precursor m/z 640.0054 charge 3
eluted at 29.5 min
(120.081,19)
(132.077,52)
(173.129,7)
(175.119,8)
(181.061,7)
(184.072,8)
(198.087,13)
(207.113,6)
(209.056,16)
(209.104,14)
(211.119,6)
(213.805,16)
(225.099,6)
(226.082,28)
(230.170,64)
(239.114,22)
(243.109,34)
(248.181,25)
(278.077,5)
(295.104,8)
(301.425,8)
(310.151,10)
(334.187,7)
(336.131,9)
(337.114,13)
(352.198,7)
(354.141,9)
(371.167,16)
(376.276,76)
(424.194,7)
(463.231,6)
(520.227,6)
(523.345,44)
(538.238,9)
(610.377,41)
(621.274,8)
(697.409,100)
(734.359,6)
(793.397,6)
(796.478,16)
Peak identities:
- 376.276: y1+
- 523.345: y2+
- 610.377: y3+
- 697.409: y4+
- 796.478: y5+
- 243.109: b2+
- 371.167: b3+
- 793.397: b7+
- 225.099: b2-H2O+
- 226.082: b2-NH3+
- 354.141: b3-NH3+
- 209.104: int(HA)
- 211.119: int(TH-CO)
- 239.114: int(TH)
- 310.151: int(THA)
- 334.187: int(ITH-H2O)
- 352.198: int(ITH)
- 424.194: int(THAN)
- 120.081: Imm-F
- 230.170: whole tag
Best candidate: NQQITHANNTVSSFK(tmt) (high)
PTMs: a TMT 6/10/11-plex tag on K15 | Bonds covered: 8 of 14 | From protein: Heat shock protein 105 kDa (Hsph1, Q61699) | Residues: 54-68 | Protein's organism: Mus musculus | Measured neutral mass: 1916.994 Da

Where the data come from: In terms of species, the sample is from Mus musculus. Sample conditions: run type: fraction series; material: hippocampus; time: 12 months of age; extract: RIPA-insoluble fraction (8 M urea, 2% SDS); tmt mix: wild type and N40K transgenic; fraction: 36. Protein cleavage by trypsin. Spectra from Q Exactive HF, fragmentation method HCD.